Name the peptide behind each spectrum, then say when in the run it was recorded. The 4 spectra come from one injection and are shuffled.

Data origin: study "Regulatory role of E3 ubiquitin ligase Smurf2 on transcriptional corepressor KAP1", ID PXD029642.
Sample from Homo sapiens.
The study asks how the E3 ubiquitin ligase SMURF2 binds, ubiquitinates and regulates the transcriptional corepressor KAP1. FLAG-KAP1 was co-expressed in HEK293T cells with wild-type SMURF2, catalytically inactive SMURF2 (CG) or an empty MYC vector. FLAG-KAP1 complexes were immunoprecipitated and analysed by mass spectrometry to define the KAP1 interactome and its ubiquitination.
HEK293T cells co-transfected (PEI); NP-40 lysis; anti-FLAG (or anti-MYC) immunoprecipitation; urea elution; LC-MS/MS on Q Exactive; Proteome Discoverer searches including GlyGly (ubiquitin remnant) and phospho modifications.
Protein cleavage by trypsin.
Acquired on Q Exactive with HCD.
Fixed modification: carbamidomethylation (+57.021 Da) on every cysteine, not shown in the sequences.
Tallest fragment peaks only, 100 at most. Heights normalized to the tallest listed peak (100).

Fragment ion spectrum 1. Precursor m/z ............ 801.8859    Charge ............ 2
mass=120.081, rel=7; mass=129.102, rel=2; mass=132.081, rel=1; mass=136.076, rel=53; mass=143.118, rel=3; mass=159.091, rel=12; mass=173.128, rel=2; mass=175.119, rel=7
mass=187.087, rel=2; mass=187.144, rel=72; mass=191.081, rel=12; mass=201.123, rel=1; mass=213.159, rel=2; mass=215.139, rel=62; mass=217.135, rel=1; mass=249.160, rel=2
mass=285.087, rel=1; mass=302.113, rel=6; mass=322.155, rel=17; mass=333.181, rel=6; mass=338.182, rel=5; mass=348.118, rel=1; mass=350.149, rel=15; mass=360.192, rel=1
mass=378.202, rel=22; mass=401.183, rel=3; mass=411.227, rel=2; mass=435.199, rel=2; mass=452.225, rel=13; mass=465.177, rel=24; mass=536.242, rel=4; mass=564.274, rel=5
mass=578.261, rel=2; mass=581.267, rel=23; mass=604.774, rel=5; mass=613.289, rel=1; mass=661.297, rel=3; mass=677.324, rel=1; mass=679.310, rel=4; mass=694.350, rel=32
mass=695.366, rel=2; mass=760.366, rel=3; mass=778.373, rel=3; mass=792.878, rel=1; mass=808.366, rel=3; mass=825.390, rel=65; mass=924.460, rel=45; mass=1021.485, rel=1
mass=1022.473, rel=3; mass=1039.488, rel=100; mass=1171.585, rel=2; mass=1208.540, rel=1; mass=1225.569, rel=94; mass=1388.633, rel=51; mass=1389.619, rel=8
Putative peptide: TLYWDVMLENYR - firm
Peaks accounted for: 136.076 -> imm(Y), 159.091 -> imm(W), 175.119 -> y1, 187.144 -> a2, 215.139 -> b2, 302.113 -> WD internal, 322.155 -> YW-CO internal, 338.182 -> y2, 350.149 -> YW internal, 360.192 -> b3-H2O, 378.202 -> b3, 401.183 -> WDV internal, 435.199 -> y3-NH3, 452.225 -> y3, 465.177 -> YWD internal, 578.261 -> LYWD internal, 581.267 -> y4, 604.774 -> y9-NH3 2+, 613.289 -> y9 2+, 661.297 -> b5-H2O, 677.324 -> y5-NH3, 679.310 -> b5, 694.350 -> y5, 760.366 -> b6-H2O, 778.373 -> b6, 792.878 -> p-H2O 2+, 808.366 -> y6-NH3, 825.390 -> y6, 924.460 -> y7, 1021.485 -> y8-H2O, 1039.488 -> y8, 1208.540 -> y9-NH3, 1225.569 -> y9, 1388.633 -> y10
Eluted at 71.3 min

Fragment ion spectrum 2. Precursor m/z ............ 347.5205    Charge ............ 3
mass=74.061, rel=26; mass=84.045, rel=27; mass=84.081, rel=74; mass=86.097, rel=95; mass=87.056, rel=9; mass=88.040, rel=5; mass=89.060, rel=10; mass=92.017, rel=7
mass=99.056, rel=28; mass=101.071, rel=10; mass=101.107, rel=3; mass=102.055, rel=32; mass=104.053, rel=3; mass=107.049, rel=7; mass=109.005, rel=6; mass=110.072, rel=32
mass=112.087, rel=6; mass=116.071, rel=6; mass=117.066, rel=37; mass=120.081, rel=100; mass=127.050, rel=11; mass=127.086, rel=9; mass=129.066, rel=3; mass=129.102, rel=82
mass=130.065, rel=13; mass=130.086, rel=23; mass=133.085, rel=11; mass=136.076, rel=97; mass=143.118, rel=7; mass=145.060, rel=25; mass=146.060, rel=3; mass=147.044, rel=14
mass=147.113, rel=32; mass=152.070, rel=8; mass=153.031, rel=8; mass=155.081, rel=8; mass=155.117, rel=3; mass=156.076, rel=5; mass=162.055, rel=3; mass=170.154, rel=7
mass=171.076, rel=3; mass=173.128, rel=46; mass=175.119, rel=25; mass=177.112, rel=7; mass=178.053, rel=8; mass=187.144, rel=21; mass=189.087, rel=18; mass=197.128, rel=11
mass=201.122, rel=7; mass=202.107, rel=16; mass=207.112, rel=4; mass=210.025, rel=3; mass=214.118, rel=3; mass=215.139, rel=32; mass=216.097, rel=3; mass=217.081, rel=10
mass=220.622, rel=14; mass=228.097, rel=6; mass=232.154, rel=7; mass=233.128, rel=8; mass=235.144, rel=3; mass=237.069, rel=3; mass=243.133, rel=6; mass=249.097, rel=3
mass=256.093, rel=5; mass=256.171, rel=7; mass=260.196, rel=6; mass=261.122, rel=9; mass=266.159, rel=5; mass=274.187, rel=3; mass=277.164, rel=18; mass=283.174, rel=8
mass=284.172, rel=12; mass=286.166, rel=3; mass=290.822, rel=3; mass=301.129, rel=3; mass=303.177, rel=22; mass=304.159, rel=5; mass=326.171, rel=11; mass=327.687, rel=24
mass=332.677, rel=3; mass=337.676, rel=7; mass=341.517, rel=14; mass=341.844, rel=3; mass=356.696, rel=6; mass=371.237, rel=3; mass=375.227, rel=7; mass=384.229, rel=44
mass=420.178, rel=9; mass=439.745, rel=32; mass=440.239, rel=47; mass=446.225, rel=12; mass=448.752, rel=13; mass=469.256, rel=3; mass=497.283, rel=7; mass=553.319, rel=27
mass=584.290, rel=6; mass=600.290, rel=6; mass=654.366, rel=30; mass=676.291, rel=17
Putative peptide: GSELTLHQR - firm
Peaks accounted for: 74.061 -> imm(T), 84.045 -> imm(E-H2O), 86.097 -> imm(L/I), 101.071 -> imm(Q), 102.055 -> imm(E), 110.072 -> imm(H), 112.087 -> imm(R-NH3), 117.066 -> a2, 127.050 -> b2-H2O, 145.060 -> b2, 175.119 -> y1, 220.622 -> y3 2+, 256.093 -> b3-H2O, 277.164 -> y4 2+, 303.177 -> y2, 327.687 -> y5 2+, 341.517 -> p-H2O 3+, 341.844 -> p-NH3 3+, 375.227 -> y6-H2O 2+, 384.229 -> y6 2+, 439.745 -> y7-H2O 2+, 440.239 -> y3, 448.752 -> y7 2+, 553.319 -> y4, 654.366 -> y5
Eluted at 25.2 min

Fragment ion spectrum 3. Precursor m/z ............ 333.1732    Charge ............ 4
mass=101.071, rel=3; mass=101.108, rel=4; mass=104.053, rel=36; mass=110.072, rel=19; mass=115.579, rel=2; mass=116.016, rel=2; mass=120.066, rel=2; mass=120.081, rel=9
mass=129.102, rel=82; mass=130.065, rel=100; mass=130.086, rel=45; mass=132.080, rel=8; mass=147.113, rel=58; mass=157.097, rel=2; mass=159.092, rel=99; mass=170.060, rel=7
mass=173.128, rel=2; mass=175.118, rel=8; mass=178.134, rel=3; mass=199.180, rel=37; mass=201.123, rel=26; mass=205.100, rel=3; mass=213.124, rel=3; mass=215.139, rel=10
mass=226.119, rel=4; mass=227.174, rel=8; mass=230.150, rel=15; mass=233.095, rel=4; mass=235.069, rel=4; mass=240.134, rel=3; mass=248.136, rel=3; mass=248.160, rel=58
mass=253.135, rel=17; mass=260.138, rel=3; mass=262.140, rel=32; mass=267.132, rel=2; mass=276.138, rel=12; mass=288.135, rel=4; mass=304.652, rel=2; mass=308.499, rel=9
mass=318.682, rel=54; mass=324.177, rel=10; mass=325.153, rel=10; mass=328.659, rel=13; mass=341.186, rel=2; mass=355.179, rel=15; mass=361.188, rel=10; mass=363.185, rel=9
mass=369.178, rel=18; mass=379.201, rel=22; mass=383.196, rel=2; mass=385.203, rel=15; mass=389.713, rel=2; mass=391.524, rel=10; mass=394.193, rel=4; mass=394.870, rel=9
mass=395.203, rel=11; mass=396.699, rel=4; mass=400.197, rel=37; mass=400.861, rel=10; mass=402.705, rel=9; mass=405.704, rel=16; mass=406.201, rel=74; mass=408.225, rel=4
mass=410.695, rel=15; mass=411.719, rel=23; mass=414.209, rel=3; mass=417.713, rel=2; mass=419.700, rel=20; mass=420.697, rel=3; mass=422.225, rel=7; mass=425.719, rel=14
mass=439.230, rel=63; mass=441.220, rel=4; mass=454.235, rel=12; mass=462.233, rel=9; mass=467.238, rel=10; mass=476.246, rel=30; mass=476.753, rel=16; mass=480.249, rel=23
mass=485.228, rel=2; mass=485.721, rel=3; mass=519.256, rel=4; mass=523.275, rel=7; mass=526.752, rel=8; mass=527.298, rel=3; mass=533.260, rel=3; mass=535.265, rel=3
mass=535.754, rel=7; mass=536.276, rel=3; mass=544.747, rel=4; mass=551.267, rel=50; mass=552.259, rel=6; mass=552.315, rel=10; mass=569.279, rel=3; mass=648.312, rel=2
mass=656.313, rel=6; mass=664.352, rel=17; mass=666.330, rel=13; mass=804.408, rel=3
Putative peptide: LERQHWTMTK - firm
Peaks accounted for: 101.071 -> imm(Q), 101.108 -> imm(K), 104.053 -> imm(M), 110.072 -> imm(H), 115.579 -> y2-H2O 2+, 129.102 -> y1-H2O, 130.086 -> y1-NH3, 147.113 -> y1, 159.092 -> imm(W), 215.139 -> a2, 230.150 -> y2-H2O, 248.160 -> y2, 325.153 -> y5-NH3 2+, 361.188 -> y3-H2O, 363.185 -> y8 3+, 379.201 -> y3, 406.201 -> y9 3+, 414.209 -> ERQ internal, 422.225 -> RQH internal, 425.719 -> b6 2+, 462.233 -> y4-H2O, 467.238 -> b7-H2O 2+, 476.246 -> b7 2+, 480.249 -> y4, 527.298 -> b4, 551.267 -> ERQH internal, 648.312 -> y5-H2O, 664.352 -> b5, 666.330 -> y5
Eluted at 28.6 min

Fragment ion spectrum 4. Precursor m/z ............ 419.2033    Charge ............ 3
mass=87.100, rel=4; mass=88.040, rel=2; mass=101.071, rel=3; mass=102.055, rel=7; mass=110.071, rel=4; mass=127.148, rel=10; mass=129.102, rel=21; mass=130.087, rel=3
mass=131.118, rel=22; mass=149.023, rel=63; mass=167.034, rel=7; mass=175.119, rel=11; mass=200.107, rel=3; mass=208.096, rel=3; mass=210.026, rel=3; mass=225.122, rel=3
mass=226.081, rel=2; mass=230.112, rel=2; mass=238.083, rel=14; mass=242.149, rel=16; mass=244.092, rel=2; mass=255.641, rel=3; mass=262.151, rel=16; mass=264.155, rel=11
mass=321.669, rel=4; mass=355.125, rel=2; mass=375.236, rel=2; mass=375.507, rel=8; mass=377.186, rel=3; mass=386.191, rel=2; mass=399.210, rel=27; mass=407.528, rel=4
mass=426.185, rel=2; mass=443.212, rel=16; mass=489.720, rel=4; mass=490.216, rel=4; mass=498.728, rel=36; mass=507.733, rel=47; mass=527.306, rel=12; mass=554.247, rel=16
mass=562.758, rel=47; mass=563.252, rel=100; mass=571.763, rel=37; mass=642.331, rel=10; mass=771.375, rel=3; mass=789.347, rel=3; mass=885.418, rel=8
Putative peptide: IQENEDKHSR - good
Peaks accounted for: 88.040 -> imm(D), 101.071 -> imm(Q), 102.055 -> imm(E), 110.071 -> imm(H), 175.119 -> y1, 200.107 -> y3 2+, 225.122 -> b2-NH3, 226.081 -> EN-H2O internal, 242.149 -> b2, 244.092 -> EN internal, 255.641 -> y4-NH3 2+, 262.151 -> y2, 264.155 -> y4 2+, 321.669 -> y5 2+, 377.186 -> y6-H2O 2+, 386.191 -> y6 2+, 399.210 -> y3, 443.212 -> y7 2+, 498.728 -> y8-H2O 2+, 507.733 -> y8 2+, 527.306 -> y4, 562.758 -> y9-H2O 2+, 563.252 -> y9-NH3 2+, 571.763 -> y9 2+, 642.331 -> y5, 771.375 -> y6, 885.418 -> y7
Eluted at 9.4 min